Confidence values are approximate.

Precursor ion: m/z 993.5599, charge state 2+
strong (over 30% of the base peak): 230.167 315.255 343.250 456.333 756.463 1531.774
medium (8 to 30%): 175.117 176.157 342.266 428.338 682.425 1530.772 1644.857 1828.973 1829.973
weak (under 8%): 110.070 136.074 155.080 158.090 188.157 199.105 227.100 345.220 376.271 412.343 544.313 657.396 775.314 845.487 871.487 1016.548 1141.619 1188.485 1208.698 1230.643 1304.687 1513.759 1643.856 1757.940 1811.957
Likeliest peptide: [TMT6plex]-ILPEYGNVDVLGQALR (very high)
PTMs: a TMT 6/10/11-plex tag on the N-terminus | Formula: C87[13C]4H149N22[15N]O26 | Theoretical neutral mass: 1985.1149 Da | Error: -4.8 ppm | Explained intensity: 71% | Bonds covered: 10 of 15 | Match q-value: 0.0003 | From protein: Uncharacterized protein (NEMVEDRAFT_v1g214998, A7SNK8) | Order taken from the database: P3-E4, G6-N7, G12-L15
Ion assignments:
b1	343.25
tag ion	230.17
b2	456.33
a1	315.26
y7	756.46
y1	175.12
y14	1530.77
a2	428.34
b4	682.43
internal PE	227.10
b9	1230.64
y11	1141.62
y12	1304.69
y15	1643.86
y8	871.49
y5	544.31
y6	657.40
b5	845.49
immonium Y	136.07
b7	1016.55
internal PE-CO	199.11
y1-NH3	158.09
y14-NH3	1513.76

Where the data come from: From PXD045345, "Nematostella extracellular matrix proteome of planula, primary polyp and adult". Taxonomy: Nematostella vectensis. The sample: material: decellularized mesoglea (extracellular matrix). Digestion: trypsin. MS instrument: Q Exactive.